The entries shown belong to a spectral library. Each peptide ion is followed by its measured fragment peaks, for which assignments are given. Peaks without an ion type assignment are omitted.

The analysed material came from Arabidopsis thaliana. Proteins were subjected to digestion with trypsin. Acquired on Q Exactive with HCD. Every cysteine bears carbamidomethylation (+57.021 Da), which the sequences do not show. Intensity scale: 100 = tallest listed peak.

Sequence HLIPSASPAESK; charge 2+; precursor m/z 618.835
110.072 [35] (imm(H)),
129.102 [11] (y1-18),
130.086 [5] (y1-17),
147.113 [8] (y1),
157.096 [2] (internal PS-28),
169.097 [4] (internal PA),
185.092 [2] (internal PS),
216.135 [3] (y2-18),
223.156 [54] (a2),
234.146 [12] (y2),
238.119 [2] (internal PSA-18),
251.151 [100] (b2),
256.130 [4] (internal PSA),
298.141 [8] (internal PAE),
343.162 [8] (internal PSAS),
345.175 [5] (y7^2),
346.224 [96] (b3-18),
363.189 [4] (y3),
364.235 [41] (b3),
385.172 [7] (internal SPAE),
434.223 [3] (y4),
437.219 [4] (y9^2),
511.255 [5] (internal PSASPA),
513.271 [6] (y5-18),
531.278 [43] (y5),
688.377 [3] (b7-18),
689.353 [7] (y7),
706.388 [6] (b7),
776.379 [7] (y8),
855.417 [7] (y9-18),
873.434 [85] (y9),
986.519 [28] (y10)
Chance of being right: 99%